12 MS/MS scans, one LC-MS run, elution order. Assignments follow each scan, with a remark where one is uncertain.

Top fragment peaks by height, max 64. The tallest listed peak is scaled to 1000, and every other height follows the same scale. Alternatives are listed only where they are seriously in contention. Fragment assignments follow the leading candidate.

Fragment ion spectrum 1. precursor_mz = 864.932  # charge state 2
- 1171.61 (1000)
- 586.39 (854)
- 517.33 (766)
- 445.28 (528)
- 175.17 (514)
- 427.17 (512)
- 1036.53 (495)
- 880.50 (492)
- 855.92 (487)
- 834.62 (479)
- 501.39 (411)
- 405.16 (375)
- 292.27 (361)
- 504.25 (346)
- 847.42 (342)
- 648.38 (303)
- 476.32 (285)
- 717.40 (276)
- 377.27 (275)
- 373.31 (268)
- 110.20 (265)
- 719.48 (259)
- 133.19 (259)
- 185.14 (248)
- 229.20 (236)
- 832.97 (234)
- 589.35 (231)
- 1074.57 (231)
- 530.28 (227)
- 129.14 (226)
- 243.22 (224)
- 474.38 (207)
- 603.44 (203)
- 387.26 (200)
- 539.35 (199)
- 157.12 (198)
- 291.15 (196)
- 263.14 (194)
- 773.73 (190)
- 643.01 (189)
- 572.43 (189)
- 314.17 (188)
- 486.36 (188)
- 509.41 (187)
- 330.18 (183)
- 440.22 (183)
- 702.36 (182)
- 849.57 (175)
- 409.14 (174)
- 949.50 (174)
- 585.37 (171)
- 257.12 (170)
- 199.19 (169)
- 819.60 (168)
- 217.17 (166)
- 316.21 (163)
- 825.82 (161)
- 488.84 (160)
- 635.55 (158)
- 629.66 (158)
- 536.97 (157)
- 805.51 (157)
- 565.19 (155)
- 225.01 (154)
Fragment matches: 175.17 (y(1)), 517.33 (y(5)), 717.40 (y(7)), 880.50 (y(8)), 509.41 (y(9)^2), 1074.57 (y(10)), 1171.61 (y(11)), 586.39 (y(11)^2), 643.01 (y(12)^2), 229.20 (b(2)), 316.21 (b(3)), 445.28 (b(4)), 849.57 (b(8)), 157.12 (y(1)-H2O), 427.17 (b(4)-H2O), 530.28 (a(5)), 855.92 (precursor-H2O^2), 110.20 (immonium H)
Assignment: LDSELPGHYTVPTGSR 99%
Formula: C75H117N21O26; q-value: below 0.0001; Residues whose order the peaks leave open: L1-D2, T10-V11, P12-S15

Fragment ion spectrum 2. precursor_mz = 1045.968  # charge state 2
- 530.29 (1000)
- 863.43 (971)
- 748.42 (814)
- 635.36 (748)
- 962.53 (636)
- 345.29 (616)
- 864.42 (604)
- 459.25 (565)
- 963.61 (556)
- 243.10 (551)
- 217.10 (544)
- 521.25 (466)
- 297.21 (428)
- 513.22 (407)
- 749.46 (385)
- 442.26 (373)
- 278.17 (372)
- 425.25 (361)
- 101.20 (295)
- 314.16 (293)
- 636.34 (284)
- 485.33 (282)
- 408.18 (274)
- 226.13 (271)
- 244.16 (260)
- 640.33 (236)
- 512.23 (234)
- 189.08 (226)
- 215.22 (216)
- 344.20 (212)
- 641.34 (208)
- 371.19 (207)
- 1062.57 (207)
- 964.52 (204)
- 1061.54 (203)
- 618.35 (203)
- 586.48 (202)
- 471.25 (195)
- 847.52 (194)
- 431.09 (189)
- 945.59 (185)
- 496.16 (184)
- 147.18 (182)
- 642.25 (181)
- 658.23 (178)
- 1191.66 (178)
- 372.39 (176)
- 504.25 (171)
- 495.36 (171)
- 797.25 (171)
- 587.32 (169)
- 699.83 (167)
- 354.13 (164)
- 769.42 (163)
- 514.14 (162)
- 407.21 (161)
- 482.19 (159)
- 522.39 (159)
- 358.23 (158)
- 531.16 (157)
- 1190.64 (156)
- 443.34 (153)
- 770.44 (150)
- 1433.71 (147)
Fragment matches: 147.18 (y(1)), 278.17 (y(2)), 407.21 (y(3)), 521.25 (y(4)), 635.36 (y(5)), 748.42 (y(6)), 863.43 (y(7)), 962.53 (y(8)), 1061.54 (y(9)), 1190.64 (y(10)), 1433.71 (y(13)), 217.10 (b(2)), 345.29 (b(3)), 459.25 (b(4)), 530.29 (b(5)), 658.23 (b(6)), 504.25 (y(4)-NH3), 618.35 (y(5)-NH3), 442.26 (b(4)-NH3), 512.23 (b(5)-H2O), 513.22 (b(5)-NH3), 640.33 (b(6)-H2O), 769.42 (b(8)-NH3), 189.08 (a(2)), 443.34 (b(4)-NH3 13C), 514.14 (b(5)-NH3 13C), 522.39 (y(4) 13C), 531.16 (b(5) 13C), 636.34 (y(5) 13C), 749.46 (y(6) 13C), 864.42 (y(7) 13C)
Assignment: SEQNAQGADEVVDLNNEMK 99%
Formula: C83H135N25O36S; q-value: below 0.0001; Residues whose order the peaks leave open: S1-E2, G7-D9

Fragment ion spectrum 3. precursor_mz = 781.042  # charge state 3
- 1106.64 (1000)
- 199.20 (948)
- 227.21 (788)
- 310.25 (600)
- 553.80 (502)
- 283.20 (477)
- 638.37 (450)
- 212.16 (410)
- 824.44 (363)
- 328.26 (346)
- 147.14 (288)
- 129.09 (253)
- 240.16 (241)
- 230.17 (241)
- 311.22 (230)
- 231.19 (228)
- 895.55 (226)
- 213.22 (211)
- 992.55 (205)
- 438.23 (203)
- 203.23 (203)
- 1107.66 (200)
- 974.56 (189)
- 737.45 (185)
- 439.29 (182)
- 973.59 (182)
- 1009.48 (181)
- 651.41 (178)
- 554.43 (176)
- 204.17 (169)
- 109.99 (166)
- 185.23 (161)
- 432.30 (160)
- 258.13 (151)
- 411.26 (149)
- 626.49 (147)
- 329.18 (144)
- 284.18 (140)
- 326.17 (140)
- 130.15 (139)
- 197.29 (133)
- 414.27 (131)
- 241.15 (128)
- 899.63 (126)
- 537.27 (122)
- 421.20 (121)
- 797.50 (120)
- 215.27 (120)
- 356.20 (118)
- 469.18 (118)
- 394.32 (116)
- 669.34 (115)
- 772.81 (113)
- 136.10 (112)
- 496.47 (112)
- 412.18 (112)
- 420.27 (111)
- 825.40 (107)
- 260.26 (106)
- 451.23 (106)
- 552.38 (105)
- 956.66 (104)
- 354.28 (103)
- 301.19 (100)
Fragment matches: 147.14 (y(1)), 260.26 (y(2)), 973.59 (y(9)), 129.09 (b(2)), 230.17 (b(3)), 301.19 (b(4)), 212.16 (b(3)-H2O), 283.20 (b(4)-H2O), 414.27 (y(4)-H2O or b(5)-H2O), 432.30 (y(4) or b(5)), 109.99 (immonium H), 136.10 (immonium Y)
Assignment: AGTAMLVDDYGHHPTEVDATIK 90%
Formula: C101H157N27O35S; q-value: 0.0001; Residues whose order the peaks leave open: A1-G2, M5-H13, P14-T20

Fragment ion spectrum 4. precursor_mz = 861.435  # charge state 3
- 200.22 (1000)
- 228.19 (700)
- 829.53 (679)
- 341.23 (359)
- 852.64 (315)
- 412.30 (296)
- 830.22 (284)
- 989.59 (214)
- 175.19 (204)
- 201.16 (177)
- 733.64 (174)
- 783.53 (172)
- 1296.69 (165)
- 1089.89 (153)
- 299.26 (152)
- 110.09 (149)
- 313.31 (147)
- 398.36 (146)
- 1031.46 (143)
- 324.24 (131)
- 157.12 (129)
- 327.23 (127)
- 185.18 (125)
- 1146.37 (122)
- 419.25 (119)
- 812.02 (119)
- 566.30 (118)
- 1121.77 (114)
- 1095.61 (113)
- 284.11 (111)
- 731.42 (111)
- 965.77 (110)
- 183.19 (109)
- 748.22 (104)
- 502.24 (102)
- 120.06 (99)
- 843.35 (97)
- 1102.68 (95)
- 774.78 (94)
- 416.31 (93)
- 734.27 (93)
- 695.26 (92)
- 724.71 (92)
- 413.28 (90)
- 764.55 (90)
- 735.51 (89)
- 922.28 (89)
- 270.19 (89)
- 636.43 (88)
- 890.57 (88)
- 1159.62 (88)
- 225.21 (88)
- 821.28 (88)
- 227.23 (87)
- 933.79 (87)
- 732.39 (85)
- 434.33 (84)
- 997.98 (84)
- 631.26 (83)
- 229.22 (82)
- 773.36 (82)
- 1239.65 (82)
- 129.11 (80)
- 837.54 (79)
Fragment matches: 175.19 (y(1)), 419.25 (y(3)), 566.30 (y(4)), 695.26 (y(5)), 837.54 (y(7)), 1095.61 (y(10)), 922.28 (y(17)^2), 965.77 (y(18)^2), 724.71 (y(20)^3), 1121.77 (y(21)^2), 228.19 (b(2)), 341.23 (b(3)), 412.30 (b(4)), 829.53 (b(16)^2), 157.12 (y(1)-H2O), 324.24 (b(3)-NH3), 636.43 (b(6)-NH3), 200.22 (a(2)), 313.31 (a(3)), 110.09 (immonium H), 120.06 (immonium F), 413.28 (b(4) 13C)
Assignment: NILAIQSHVVFGHAGNSAAEFPM(ox)R 99%
Formula: C114H176N34O33S; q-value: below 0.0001; Residues whose order the peaks leave open: N1-I2, I5-Q6, H8-A14, G15-N16, P22-M23

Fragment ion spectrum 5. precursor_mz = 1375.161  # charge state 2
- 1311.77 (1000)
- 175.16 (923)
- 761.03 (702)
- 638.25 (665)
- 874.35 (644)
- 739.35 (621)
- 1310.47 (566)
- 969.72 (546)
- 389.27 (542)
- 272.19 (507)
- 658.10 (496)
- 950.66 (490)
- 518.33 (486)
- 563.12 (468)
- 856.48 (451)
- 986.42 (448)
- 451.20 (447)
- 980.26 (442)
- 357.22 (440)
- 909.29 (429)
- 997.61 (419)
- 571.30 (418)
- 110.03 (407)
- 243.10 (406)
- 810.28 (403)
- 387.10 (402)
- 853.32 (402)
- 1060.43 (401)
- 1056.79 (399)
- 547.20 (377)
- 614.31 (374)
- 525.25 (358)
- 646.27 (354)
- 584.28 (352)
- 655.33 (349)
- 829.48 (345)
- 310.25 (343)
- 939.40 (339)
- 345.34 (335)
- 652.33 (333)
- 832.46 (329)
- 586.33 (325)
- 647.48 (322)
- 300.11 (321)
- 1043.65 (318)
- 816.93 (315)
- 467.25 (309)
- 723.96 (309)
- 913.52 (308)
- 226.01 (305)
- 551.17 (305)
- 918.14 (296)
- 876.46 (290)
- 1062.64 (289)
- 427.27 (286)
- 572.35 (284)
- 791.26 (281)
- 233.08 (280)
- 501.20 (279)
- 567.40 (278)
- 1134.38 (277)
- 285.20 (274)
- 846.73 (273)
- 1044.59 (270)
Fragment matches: 525.25 (y(4)), 638.25 (y(5)), 739.35 (y(6)), 876.46 (y(7)), 1062.64 (y(9)), 389.27 (b(3)), 518.33 (b(4)), 874.35 (b(7)), 1060.43 (b(8)), 243.10 (b(2)-H2O), 501.20 (b(4)-NH3), 233.08 (a(2)), 110.03 (immonium H)
Assignment: M(ox)LQEENIWIVGTAGEADHTLYQSK 90%
Formula: C120H185N31O41S; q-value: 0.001; Residues whose order the peaks leave open: M1-Q3, E5-I7, I9-E15, A16-D17, Y21-K24

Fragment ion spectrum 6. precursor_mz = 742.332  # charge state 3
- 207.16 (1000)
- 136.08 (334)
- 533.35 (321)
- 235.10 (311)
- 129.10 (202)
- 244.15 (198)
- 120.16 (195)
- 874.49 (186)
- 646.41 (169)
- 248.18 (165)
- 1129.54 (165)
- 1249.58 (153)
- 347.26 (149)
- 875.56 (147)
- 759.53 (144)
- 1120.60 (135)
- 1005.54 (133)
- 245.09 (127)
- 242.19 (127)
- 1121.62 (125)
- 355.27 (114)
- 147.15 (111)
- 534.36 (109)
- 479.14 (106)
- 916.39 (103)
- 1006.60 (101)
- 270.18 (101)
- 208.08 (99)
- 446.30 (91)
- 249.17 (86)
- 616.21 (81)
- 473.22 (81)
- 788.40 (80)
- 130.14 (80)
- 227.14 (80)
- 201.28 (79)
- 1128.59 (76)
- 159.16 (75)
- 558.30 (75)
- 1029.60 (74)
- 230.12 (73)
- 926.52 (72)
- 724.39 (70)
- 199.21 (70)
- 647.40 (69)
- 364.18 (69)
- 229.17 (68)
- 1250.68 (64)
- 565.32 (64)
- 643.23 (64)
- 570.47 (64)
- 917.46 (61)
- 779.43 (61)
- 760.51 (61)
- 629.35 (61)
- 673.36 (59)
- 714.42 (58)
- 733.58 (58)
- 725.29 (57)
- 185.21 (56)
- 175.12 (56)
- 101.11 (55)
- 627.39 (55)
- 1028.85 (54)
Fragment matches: 147.15 (y(1)), 244.15 (y(2)), 558.30 (y(4)), 673.36 (y(5)), 788.40 (y(6)), 916.39 (y(7)), 1029.60 (y(8)), 235.10 (b(2)), 129.10 (y(1)-H2O), 227.14 (y(2)-NH3), 355.27 (y(3)-NH3), 646.41 (b(11)-H2O^2), 207.16 (a(2)), 120.16 (immonium F), 136.08 (immonium Y), 159.16 (immonium W), 917.46 (y(7) 13C)
Assignment: YASGDYFTQYLQDDWQPK 90%
Formula: C103H137N23O33; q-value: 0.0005; Residues whose order the peaks leave open: Y1-A2, S3-Y10, W15-Q16

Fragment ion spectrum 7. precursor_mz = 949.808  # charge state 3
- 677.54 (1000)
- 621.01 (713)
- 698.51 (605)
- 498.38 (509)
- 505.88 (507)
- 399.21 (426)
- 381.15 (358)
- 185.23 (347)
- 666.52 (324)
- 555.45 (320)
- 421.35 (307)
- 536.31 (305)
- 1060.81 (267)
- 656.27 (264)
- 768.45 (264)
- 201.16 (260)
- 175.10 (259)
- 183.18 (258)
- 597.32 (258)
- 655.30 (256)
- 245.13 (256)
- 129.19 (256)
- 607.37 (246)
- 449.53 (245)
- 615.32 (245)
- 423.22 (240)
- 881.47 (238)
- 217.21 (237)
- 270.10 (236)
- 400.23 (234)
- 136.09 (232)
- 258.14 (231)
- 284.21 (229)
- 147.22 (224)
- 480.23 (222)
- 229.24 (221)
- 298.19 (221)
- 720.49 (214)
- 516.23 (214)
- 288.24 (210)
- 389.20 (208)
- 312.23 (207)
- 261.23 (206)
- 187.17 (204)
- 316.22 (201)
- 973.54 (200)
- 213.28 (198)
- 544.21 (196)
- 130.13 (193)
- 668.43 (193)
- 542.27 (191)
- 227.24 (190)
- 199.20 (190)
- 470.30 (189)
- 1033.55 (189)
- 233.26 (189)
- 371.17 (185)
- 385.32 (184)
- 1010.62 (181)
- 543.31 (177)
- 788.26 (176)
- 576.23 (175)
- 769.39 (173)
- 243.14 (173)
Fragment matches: 147.22 (y(1)), 423.22 (y(3)), 536.31 (y(4)), 788.26 (y(6)), 576.23 (y(9)^2), 698.51 (y(11)^2), 381.15 (b(4)), 655.30 (b(6)), 768.45 (b(7)), 881.47 (b(8)), 1010.62 (b(9)), 505.88 (b(9)^2), 555.45 (b(10)^2), 677.54 (b(12)^2), 258.14 (y(2)-H2O), 668.43 (b(12)-H2O^2), 183.18 (a(2))
Assignment: IPGIHHILEVEDVPFTDM(ox)HDIFEK 99%
Formula: C130H195N31O39S; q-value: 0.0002; Residues whose order the peaks leave open: I1-I4, E11-D12, P14-F15, T16-M18, H19-D20, F22-E23

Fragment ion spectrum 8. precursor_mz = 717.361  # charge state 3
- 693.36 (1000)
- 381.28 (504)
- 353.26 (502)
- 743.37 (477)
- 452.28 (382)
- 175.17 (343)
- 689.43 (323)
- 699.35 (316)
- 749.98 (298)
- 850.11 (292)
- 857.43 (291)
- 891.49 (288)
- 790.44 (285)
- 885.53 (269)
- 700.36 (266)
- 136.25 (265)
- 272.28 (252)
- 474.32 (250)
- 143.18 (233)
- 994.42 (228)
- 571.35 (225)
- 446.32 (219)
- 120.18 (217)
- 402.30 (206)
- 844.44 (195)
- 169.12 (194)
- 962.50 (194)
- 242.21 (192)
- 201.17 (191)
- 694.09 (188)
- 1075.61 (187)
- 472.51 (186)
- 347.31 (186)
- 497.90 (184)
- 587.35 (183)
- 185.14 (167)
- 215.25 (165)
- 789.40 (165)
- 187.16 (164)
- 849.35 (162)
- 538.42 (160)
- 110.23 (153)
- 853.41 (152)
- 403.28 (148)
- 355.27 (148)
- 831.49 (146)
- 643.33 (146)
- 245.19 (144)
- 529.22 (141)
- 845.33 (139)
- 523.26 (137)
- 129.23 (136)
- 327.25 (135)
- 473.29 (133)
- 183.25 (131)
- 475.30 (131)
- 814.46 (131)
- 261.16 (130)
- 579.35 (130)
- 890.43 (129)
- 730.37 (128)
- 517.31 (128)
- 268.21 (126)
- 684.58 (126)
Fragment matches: 175.17 (y(1)), 402.30 (y(3)), 517.31 (y(4)), 743.37 (y(6)), 857.43 (y(7)), 994.42 (y(8)), 497.90 (y(8)^2), 571.35 (y(9)^2), 693.36 (y(11)^2), 749.98 (y(12)^2), 814.46 (y(13)^2), 850.11 (y(14)^2), 885.53 (y(15)^2), 268.21 (b(3)), 381.28 (b(4)), 452.28 (b(5)), 523.26 (b(6)), 844.44 (b(9)-H2O), 353.26 (a(4)), 110.23 (immonium H), 120.18 (immonium F)
Assignment: (pyro)-QVGLAAEIPFFHNPEDQVR 99%
Formula: C98H144N26O29; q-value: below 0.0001; Residues whose order the peaks leave open: Q1-G3, P9-F10, P14-E15, Q17-V18

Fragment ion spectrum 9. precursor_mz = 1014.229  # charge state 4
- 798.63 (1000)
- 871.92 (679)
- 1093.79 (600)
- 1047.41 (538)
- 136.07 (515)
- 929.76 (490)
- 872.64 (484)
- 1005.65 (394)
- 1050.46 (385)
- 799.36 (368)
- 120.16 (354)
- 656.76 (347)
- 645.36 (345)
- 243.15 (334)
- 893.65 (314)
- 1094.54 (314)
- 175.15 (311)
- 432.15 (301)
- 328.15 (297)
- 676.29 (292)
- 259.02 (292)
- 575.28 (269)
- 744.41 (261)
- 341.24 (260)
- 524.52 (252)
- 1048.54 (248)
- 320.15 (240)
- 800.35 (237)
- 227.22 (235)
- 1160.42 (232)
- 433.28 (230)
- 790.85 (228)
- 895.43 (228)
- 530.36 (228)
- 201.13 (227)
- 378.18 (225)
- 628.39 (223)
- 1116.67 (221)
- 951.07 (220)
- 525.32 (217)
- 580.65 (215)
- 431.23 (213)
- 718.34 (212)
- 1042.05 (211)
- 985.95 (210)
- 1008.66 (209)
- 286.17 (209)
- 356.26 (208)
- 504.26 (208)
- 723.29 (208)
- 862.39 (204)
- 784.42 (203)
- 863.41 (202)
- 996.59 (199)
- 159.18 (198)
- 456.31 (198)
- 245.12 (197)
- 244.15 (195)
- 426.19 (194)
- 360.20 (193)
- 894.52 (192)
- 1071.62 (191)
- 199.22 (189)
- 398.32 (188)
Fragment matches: 175.15 (y(1)), 432.15 (y(4)), 893.65 (y(8)), 628.39 (y(11)^2), 656.76 (y(12)^2), 798.63 (y(15)^2), 871.92 (y(16)^2), 929.76 (y(17)^2), 1050.46 (y(20)^2), 1093.79 (y(21)^2), 575.28 (b(5)), 676.29 (b(6)), 862.39 (b(8)), 1047.41 (b(10)), 120.16 (immonium F), 136.07 (immonium Y), 894.52 (y(8) 13C), 1048.54 (b(10) 13C)
Assignment: APM(ox)MQTADGQIEESYSISAGLDFPSVGPQHAYLNSIGR 45%; else APMM(ox)QTADGQIEESYSISAGLDFPSVGPQHAYLNSIGR 45%
The peaks do not settle the modification site.

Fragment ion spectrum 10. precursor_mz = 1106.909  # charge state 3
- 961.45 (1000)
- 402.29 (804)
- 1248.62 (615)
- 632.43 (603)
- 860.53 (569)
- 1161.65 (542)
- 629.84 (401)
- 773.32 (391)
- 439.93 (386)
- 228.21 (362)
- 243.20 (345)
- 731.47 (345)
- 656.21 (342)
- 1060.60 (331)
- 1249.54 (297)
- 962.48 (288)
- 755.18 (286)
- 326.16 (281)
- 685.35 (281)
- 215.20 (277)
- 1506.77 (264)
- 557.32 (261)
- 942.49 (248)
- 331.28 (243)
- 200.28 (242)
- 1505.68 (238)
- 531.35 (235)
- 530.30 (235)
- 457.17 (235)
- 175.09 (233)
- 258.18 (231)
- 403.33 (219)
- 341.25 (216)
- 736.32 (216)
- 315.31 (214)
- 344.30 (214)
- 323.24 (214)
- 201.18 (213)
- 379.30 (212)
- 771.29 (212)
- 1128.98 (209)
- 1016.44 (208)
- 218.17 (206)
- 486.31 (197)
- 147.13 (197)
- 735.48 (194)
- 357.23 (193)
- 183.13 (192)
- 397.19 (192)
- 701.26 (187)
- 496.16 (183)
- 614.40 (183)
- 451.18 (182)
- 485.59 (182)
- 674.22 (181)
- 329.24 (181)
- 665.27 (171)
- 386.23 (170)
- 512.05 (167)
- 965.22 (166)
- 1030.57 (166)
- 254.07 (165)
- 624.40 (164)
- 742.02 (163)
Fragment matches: 147.13 (y(1)), 218.17 (y(2)), 331.28 (y(3)), 402.29 (y(4)), 531.35 (y(5)), 632.43 (y(6)), 731.47 (y(7)), 860.53 (y(8)), 961.45 (y(9)), 1060.60 (y(10)), 1161.65 (y(11)), 1248.62 (y(12)), 243.20 (b(2)), 344.30 (b(3)), 674.22 (b(7)), 773.32 (b(8)), 1030.57 (b(11)), 629.84 (b(13)^2), 614.40 (y(6)-H2O), 326.16 (b(3)-H2O), 397.19 (b(4)-H2O), 215.20 (a(2)), 403.33 (y(4) 13C), 962.48 (y(9) 13C), 1249.54 (y(12) 13C)
Assignment: EITAGSDVSGLVEAGTVQVSGLSTVTEVTEALAK 99%
Formula: C141H240N36O55; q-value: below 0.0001; Residues whose order the peaks leave open: E1-I2, A4-D7, S9-L11, V12-E13, A14-L22

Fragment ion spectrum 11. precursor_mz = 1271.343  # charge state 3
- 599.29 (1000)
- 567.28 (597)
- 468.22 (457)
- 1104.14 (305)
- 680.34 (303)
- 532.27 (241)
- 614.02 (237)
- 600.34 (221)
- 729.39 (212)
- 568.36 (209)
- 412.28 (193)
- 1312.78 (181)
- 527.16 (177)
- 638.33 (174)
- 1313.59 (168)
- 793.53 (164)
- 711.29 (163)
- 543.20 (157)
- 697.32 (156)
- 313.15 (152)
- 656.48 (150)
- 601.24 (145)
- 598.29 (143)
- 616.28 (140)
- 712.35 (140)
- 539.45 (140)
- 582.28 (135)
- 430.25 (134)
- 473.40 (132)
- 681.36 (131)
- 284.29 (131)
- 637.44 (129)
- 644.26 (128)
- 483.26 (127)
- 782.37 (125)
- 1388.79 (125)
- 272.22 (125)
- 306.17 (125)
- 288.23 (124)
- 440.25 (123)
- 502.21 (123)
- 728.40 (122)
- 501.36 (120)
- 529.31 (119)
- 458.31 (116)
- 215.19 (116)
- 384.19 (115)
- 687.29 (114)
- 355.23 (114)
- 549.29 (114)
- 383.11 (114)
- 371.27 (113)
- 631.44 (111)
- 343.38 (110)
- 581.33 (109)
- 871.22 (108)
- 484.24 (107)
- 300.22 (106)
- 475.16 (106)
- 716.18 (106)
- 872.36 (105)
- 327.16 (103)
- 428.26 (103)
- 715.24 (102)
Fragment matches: 502.21 (y(4)), 599.29 (y(5)), 300.22 (y(5)^2), 680.34 (y(18)^3), 1312.78 (y(24)^2), 215.19 (b(2)), 272.22 (b(3)), 430.25 (b(5)), 529.31 (b(6)), 644.26 (b(7)), 715.24 (b(8)), 581.33 (y(5)-H2O), 582.28 (y(5)-NH3), 412.28 (b(5)-H2O), 697.32 (b(8)-H2O), 600.34 (y(5) 13C)
Assignment: VDGASVDALAAAFGFTLPASVEATYPVLRPILPPEEK 90%
Formula: C176H275N41O53; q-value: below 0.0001; Residues whose order the peaks leave open: V1-D2, A4-S5, L9-F13, G14-A19, S20-L32, P34-K37

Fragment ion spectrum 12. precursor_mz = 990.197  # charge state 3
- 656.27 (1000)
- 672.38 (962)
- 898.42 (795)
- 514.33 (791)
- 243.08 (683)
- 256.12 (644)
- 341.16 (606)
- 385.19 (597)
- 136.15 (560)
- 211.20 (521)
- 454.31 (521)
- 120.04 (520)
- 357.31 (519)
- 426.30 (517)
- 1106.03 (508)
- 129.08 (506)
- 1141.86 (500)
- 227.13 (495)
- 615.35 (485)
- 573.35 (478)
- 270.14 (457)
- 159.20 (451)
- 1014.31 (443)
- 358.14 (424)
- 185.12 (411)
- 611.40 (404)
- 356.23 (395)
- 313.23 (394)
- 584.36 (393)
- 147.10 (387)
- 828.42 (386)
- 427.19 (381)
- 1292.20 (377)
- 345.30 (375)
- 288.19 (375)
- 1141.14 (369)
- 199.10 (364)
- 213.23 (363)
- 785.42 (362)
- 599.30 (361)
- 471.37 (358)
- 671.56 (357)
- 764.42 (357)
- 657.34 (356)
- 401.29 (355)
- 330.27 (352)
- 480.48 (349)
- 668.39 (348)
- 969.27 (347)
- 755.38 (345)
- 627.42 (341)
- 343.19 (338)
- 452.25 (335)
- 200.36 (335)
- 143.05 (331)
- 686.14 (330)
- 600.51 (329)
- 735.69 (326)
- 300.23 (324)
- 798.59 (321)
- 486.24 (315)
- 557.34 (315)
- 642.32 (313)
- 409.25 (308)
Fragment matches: 514.33 (y(4)), 615.35 (y(5)), 672.38 (y(6)), 785.42 (y(7)), 898.42 (y(8)), 1014.31 (y(19)^2), 159.20 (b(2)), 471.37 (b(5)), 584.36 (b(6)), 120.04 (immonium F)
Assignment: SAAQLLSALSEFATLNPGDAILLGTPQNR 90%
Formula: C130H214N36O43; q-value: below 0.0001; Residues whose order the peaks leave open: S1-A2, A3-L5, S7-S10, E11-I21, P26-R29

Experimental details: Source species: Salmonella phage SPN3US. Conditions of this sample: material: cells; medium: M9CA medium with glucose. Digestion of the proteins employed trypsin. The instrument was Orbitrap Fusion Lumos. Low-resolution MS/MS; allow 0.5 m/z on fragment masses.